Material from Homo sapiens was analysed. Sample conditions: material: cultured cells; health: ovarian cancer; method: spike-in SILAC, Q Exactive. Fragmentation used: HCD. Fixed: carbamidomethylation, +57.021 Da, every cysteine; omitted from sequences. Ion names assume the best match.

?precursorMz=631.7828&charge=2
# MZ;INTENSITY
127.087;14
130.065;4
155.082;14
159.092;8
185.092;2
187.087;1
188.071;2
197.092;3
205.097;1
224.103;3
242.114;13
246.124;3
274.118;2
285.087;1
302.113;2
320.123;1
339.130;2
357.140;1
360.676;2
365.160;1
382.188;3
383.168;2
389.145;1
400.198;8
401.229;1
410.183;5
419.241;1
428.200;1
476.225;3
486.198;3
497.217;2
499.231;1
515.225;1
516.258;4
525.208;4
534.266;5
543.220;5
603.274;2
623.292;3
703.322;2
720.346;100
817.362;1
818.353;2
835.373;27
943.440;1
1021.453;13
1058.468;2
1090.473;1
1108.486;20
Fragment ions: y1 at 205.097; y2 at 320.123; y3 at 476.225; y4 at 623.292; y5 at 720.346; y5++ at 360.676; y6 at 835.373; y7 at 1021.453; y8 at 1108.486; y9++ at 603.274; b2 at 155.082; b3 at 242.114; b5 at 543.220; b8 at 943.440; b9 at 1058.468; y1-H2O at 187.087; y2-H2O at 302.113; y5-NH3 at 703.322; y6-H2O at 817.362; y6-NH3 at 818.353; y8-H2O at 1090.473; b3-H2O at 224.103; b4-H2O at 410.183; b5-H2O at 525.208; a2 at 127.087; a5 at 515.225; PS internal at 185.092; SW-CO internal at 246.124; SW internal at 274.118; SWD internal at 389.145; PFR internal at 401.229; PSWD internal at 486.198; DPFR internal at 516.258; immonium W at 159.092
Candidate sequences:
- GPSWDPFRDW, secure, 99%
Mass error: -0.5 ppm; Explained intensity: 88%; Taxon: Homo sapiens; Neutral mass: 1261.551 Da; Order taken from the database: none